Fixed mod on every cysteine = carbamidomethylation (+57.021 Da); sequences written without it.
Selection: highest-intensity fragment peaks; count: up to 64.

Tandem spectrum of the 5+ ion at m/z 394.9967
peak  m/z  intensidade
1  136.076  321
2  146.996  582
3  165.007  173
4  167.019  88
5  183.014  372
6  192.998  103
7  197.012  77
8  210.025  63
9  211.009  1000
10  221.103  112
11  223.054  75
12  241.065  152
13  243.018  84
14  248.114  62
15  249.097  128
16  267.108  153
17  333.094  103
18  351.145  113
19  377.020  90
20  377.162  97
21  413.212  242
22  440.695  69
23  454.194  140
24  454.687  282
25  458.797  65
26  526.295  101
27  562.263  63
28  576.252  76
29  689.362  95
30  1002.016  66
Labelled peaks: y3+ +HEK (413.21), y4+ +I (526.30), y5+ +Y (689.36), Imm-Y (136.08)
First choice: LQHDEMRQPFYIHEK [about even]

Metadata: The study covers Leishmania tarentolae and Trypanosoma cruzi cruzi. Digestion protease: trypsin. Mass spectrometer used: Q Exactive.